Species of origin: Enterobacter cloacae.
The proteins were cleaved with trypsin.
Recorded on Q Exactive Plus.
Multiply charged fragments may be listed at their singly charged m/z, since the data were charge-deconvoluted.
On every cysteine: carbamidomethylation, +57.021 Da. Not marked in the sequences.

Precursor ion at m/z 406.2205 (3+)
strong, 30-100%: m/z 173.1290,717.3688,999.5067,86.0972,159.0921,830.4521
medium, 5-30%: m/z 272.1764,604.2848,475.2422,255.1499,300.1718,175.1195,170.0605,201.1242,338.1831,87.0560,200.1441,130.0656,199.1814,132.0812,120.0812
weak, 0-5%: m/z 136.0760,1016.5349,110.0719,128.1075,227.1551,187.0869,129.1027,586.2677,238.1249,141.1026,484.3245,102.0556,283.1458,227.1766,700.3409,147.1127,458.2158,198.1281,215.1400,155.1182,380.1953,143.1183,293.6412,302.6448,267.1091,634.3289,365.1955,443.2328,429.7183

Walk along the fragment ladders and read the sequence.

Neutral precursor mass: 1215.640 Da, from m/z 406.2205 at charge 3+.

We read the y series from the C-terminus, starting from water plus a proton (19.018):
y1 175.1195: +156.1017 = R
y2 338.1831: +163.0636 = Y
y3 475.2422: +137.0591 = H
y4 604.2848: +129.0426 = E
y5 717.3688: +113.0840 = L/I
y6 830.4521: +113.0833 = L/I
y7 1016.5349: +186.0828 = W
Mass difference, last y ion to MH+: 200.11 = a gap that fits L/I + S, or T + V (order open)

Together the steps give {200.11}WLLEHYR, with each open stretch written as its mass. I and L are not distinguished.

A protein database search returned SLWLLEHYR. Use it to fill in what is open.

200.11 Da is SL, whose residues add up to 200.116.
Total: 1215.640 Da calculated, 1215.640 Da from the precursor.

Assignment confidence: 0.99
Explained peaks:
86.0972,Imm-L/I
102.0556,Imm-E
110.0719,Imm-H
136.0760,Imm-Y
159.0921,Imm-W
173.1290,a2
175.1195,y1
199.1814,internal LL-CO
201.1242,b2
227.1766,internal LL
238.1249,y3++
267.1091,internal EH
272.1764,internal LW-CO
293.6412,y4-H2O++
300.1718,internal LW
302.6448,y4++
338.1831,y2
380.1953,internal LEH
458.2158,y3-NH3
475.2422,y3
604.2848,y4
700.3409,y5-NH3
717.3688,y5
830.4521,y6
999.5067,y7-NH3
1016.5349,y7